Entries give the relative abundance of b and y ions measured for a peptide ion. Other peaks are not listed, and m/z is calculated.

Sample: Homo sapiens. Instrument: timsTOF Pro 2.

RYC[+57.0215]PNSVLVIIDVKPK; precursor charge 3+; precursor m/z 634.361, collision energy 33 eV
244.1656:43 <y2>,
350.2236:37 <y6(2+)>,
372.2605:47 <y3>,
389.6687:40 <b6(2+)>,
406.7657:33 <y7(2+)>,
439.2029:27 <b7(2+)>,
471.3289:28 <y4>,
480.2024:61 <b3>,
495.7449:43 <b8(2+)>,
512.8419:38 <y9(2+)>,
545.2791:61 <b9(2+)>,
562.3761:12 <y10(2+)>,
586.3559:80 <y5>,
601.8212:57 <b10(2+)>,
691.2980:11 <b5>,
699.4399:97 <y6>,
778.3301:23 <b6>,
812.5240:100 <y7>,
877.3985:74 <b7>,
911.5924:64 <y8>,
990.4825:72 <b8>,
1024.6765:24 <y9>,
1089.5510:33 <b9>,
1202.6350:23 <b10>,
1210.7770:28 <y11>,
1430.7461:23 <b12>,
1529.8145:20 <b13>

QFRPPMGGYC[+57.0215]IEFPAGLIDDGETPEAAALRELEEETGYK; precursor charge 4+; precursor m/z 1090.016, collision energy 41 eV
432.2354:43 <b3>,
597.7628:77 <b10(2+)>,
654.3048:97 <b11(2+)>,
718.8261:25 <b12(2+)>,
726.3304:45 <y6>,
757.3814:29 <b6>,
792.3604:56 <b13(2+)>,
840.8867:49 <b14(2+)>,
876.4053:53 <b15(2+)>,
961.4580:54 <b17(2+)>,
1018.0001:45 <b18(2+)>,
1018.4946:53 <y18(2+)>,
1047.0052:39 <y19(2+)>,
1075.5135:62 <b19(2+)>,
1104.5188:27 <y20(2+)>,
1162.0322:36 <y21(2+)>,
1218.5742:60 <y22(2+)>,
1276.5829:32 <b23(2+)>,
1303.6271:38 <y24(2+)>,
1307.6024:33 <b11>,
1339.1456:33 <y25(2+)>,
1387.6720:100 <y26(2+)>,
1436.6449:30 <b12>,
1460.6676:47 <b27(2+)>,
1461.2062:47 <y27(2+)>,
1583.7134:18 <b13>

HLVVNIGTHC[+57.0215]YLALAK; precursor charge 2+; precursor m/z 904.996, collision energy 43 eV
350.2187:100 <b3>,
402.2711:89 <y4>,
515.3552:83 <y5>,
563.3300:80 <b5>,
676.4141:58 <b6>,
733.4355:82 <b7>,
971.5421:65 <b9>,
1076.5558:60 <y9>,
1246.6613:38 <y11>

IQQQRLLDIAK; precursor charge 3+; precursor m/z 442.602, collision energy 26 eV
218.1499:26 <y2>,
331.2340:36 <y3>,
446.2609:22 <y4>,
478.7980:24 <y8(2+)>,
498.2853:33 <b8(2+)>,
542.8273:57 <y9(2+)>,
559.3450:32 <y5>,
606.8566:100 <y10(2+)>,
654.3682:14 <b5>,
672.4291:20 <y6>,
767.4523:17 <b6>,
828.5302:17 <y7>,
995.5632:24 <b8>

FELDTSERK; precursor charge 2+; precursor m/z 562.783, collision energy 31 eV
277.1183:100 <b2>,
303.2139:75 <y2>,
432.2565:42 <y3>,
505.2293:33 <b4>,
519.2885:81 <y4>,
606.2770:30 <b5>,
620.3362:64 <y5>,
735.3632:30 <y6>,
848.4472:63 <y7>,
977.4898:40 <y8>,
978.4527:24 <b8>

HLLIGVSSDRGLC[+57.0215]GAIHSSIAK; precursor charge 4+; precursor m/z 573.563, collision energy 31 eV
218.1499:25 <y2>,
251.1503:48 <b2>,
321.6821:51 <y6(2+)>,
331.2340:28 <y3>,
364.2343:68 <b3>,
378.2242:15 <y7(2+)>,
418.2660:46 <y4>,
442.2534:26 <y9(2+)>,
477.3184:25 <b4>,
505.2980:60 <y5>,
522.2687:24 <y10(2+)>,
534.3398:25 <b5>,
539.8038:36 <b10(2+)>,
607.3215:29 <y12(2+)>,
624.8566:39 <b12(2+)>,
633.4083:42 <b6>,
642.3569:100 <y6>,
685.3721:24 <y13(2+)>,
704.8719:24 <b13(2+)>,
720.4403:26 <b7>,
733.3826:33 <b14(2+)>,
742.8856:16 <y14(2+)>,
755.4410:22 <y7>,
768.9012:37 <b15(2+)>,
786.4016:63 <y15(2+)>,
825.4432:21 <b16(2+)>,
826.4781:17 <y8>,
829.9176:63 <y16(2+)>,
879.4518:26 <y17(2+)>,
883.4996:15 <y9>,
893.9727:6 <b17(2+)>,
907.9625:79 <y18(2+)>,
922.4993:14 <b9>,
964.5046:58 <y19(2+)>,
1021.0466:29 <y20(2+)>,
1037.5468:9 <b20(2+)>,
1043.5303:3 <y10>,
1213.6357:21 <y12>,
1536.7952:21 <b15>

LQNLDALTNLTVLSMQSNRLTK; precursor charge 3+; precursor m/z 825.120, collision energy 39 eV
242.1499:49 <b2>,
356.1928:33 <b3>,
469.2769:44 <b4>,
532.7795:44 <y9(2+)>,
584.3038:31 <b5>,
589.3215:38 <y10(2+)>,
631.3886:11 <y5>,
655.3409:45 <b6>,
689.3796:24 <y12(2+)>,
718.4206:31 <y6>,
768.4250:3 <b7>,
802.9431:34 <y14(2+)>,
846.4792:35 <y7>,
853.4669:100 <y15(2+)>,
869.4727:33 <b8>,
910.0089:61 <y16(2+)>,
945.5275:68 <y17(2+)>,
977.5197:16 <y8>,
983.5156:53 <b9>,
1003.0410:79 <y18(2+)>,
1059.5830:55 <y19(2+)>,
1064.5518:15 <y9>,
1096.5997:24 <b10>,
1116.6045:68 <y20(2+)>,
1177.6357:21 <y10>,
1180.6338:24 <y21(2+)>,
1276.7042:17 <y11>,
1377.7518:25 <y12>,
1490.8359:22 <y13>

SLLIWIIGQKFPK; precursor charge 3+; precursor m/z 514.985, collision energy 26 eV
244.1656:49 <y2>,
314.2074:56 <b3>,
391.2340:55 <y3>,
465.7922:66 <y8(2+)>,
519.3289:48 <y4>,
558.8318:94 <y9(2+)>,
613.3708:36 <b5>,
615.3739:100 <y10(2+)>,
647.3875:52 <y5>,
671.9159:73 <y11(2+)>,
704.4090:43 <y6>,
728.4579:56 <y12(2+)>,
817.4930:49 <y7>,
930.5771:52 <y8>,
1116.6564:28 <y9>

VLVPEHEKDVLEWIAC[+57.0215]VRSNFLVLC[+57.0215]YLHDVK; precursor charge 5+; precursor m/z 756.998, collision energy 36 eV
246.1812:52 <y2>,
312.2282:47 <b3>,
361.2082:48 <y3>,
467.7262:38 <y7(2+)>,
498.2671:58 <y4>,
524.2682:49 <y8(2+)>,
524.2771:43 <b9(2+)>,
573.8113:33 <b10(2+)>,
611.3511:54 <y5>,
630.3445:34 <y10(2+)>,
630.3533:14 <b11(2+)>,
675.3824:27 <b6>,
694.8746:49 <b12(2+)>,
774.4145:18 <y6>,
804.4250:24 <b7>,
844.4564:24 <b14(2+)>,
882.4667:20 <y14(2+)>,
932.5200:37 <b8>,
934.4451:76 <y7>,
959.9902:15 <b16(2+)>,
1009.5244:42 <b17(2+)>,
1012.0162:48 <y16(2+)>,
1047.5292:48 <y8>,
1047.5348:100 <y17(2+)>,
1047.5470:42 <b9>,
1087.5750:48 <b18(2+)>,
1104.0768:30 <y18(2+)>,
1146.5975:50 <y9>,
1146.6154:19 <b10>,
1188.1124:68 <b20(2+)>,
1197.1165:41 <y19(2+)>,
1259.6816:26 <y10>,
1259.6995:8 <b11>,
1261.6378:50 <y20(2+)>,
1261.6466:33 <b21(2+)>,
1318.1798:47 <y21(2+)>,
1318.1887:16 <b22(2+)>,
1388.7421:13 <b12>

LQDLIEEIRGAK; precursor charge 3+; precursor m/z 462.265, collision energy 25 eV
242.1499:22 <b2>,
357.1768:28 <b3>,
401.7245:52 <y7(2+)>,
458.2665:69 <y8(2+)>,
470.2609:39 <b4>,
514.8086:47 <y9(2+)>,
544.3566:49 <y5>,
572.3220:100 <y10(2+)>,
636.3513:86 <y11(2+)>,
673.3992:44 <y6>,
802.4418:92 <y7>,
915.5258:37 <y8>,
1028.6099:48 <y9>,
1143.6368:31 <y10>

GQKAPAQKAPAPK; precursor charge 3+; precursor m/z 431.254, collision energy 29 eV
244.1656:70 <y2>,
315.2027:59 <y3>,
385.2194:22 <b4>,
405.7452:67 <y8(2+)>,
412.2554:76 <y4>,
454.2716:65 <y9(2+)>,
483.2926:46 <y5>,
489.7902:84 <y10(2+)>,
553.3093:51 <b6>,
553.8376:100 <y11(2+)>,
611.3875:81 <y6>,
681.3679:74 <b7>,
739.4461:44 <y7>,
810.4832:51 <y8>,
907.5359:59 <y9>,
978.5731:39 <y10>

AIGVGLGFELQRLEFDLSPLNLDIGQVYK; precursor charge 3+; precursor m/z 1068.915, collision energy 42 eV
341.2183:85 <b4>,
409.2445:83 <y3>,
621.3537:40 <b12(2+)>,
673.8694:100 <y12(2+)>,
742.4170:65 <b14(2+)>,
822.4356:44 <y7>,
930.0067:98 <b17(2+)>,
1049.5626:60 <y9>,
1085.5990:70 <b11>,
1245.6655:68 <y21(2+)>,
1249.6681:53 <b23(2+)>,
1259.6995:42 <y11>,
1346.7314:27 <y12>,
1347.7106:70 <y23(2+)>,
1432.7633:100 <y25(2+)>

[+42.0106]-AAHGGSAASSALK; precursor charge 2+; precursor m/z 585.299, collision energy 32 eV
260.1969:33 <y2>,
322.1510:60 <b3>,
379.1725:37 <b4>,
418.2660:33 <y4>,
436.1939:26 <b5>,
505.2980:36 <y5>,
523.2260:36 <b6>,
576.3351:36 <y6>,
594.2631:24 <b7>,
647.3723:31 <y7>,
665.3002:49 <b8>,
734.4043:27 <y8>,
752.3322:23 <b9>,
791.4258:41 <y9>,
839.3642:33 <b10>,
848.4472:100 <y10>,
910.4013:50 <b11>,
985.5062:18 <y11>,
1023.4854:44 <b12>,
1056.5432:31 <y12>